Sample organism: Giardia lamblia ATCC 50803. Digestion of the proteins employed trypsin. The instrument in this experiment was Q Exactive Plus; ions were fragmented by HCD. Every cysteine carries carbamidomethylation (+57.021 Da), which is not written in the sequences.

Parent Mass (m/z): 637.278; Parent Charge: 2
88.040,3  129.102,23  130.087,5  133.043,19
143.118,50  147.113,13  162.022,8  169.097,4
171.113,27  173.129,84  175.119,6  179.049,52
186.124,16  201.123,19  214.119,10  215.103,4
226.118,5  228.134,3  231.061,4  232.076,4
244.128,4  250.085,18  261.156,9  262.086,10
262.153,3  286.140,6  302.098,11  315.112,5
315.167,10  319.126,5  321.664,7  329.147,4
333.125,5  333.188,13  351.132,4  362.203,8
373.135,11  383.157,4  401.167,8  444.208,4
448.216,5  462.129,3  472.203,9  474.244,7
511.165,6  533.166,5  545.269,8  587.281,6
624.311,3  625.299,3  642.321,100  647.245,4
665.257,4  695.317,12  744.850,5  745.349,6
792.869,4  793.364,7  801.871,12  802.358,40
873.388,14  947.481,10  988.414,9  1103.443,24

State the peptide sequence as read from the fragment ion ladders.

Precursor at m/z 637.278 and 2+, hence neutral mass 1272.541 Da.

y series, C-terminal end first, starting from the mass of water plus a proton (19.018):
y1 175.119: +156.101 = R
y2 262.153: +87.034 = S
y3 333.188: +71.035 = A
y4 448.216: +115.028 = D
y5 545.269: +97.053 = P
y6 642.321: +97.052 = P
y7 802.358: +160.037 = C(+57.02)
y8 873.388: +71.030 = A
y9 988.414: +115.026 = D
y10 1103.443: +115.029 = D
MH+ exceeds the last y ion by 170.11, corresponding to possibly A + V, or G + L/I

b fragments, read from the N-terminus, starting with one proton (1.007):
b2 171.113: +170.106 = possibly A + V, or G + L/I
b3 286.140: +115.027 = D
b4 401.167: +115.027 = D
b5 472.203: +71.036 = A

These singly charged ions give only part of the sequence: <gap 170.106>DDACPPDASR.

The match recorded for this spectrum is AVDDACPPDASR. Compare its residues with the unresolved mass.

170.106 Da is AV, whose residues add up to 170.106.
Its calculated mass is 1272.540 Da, and the precursor gives 1272.541.

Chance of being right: 99%
Peak labels: y1 at 175.119; y2 at 262.153; y3 at 333.188; y4 at 448.216; y5 at 545.269; y6 at 642.321; y6++ at 321.664; y7 at 802.358; y8 at 873.388; y9 at 988.414; y10 at 1103.443; b2 at 171.113; b3 at 286.140; b4 at 401.167; b5 at 472.203; y6-H2O at 624.311; y6-NH3 at 625.299; b4-H2O at 383.157; a2 at 143.118; a5 at 444.208; int VD at 215.103; int DD at 231.061; int AC at 232.076; int DDA at 302.098; int DDAC at 462.129; immonium D at 88.040; immonium C(cam) at 133.043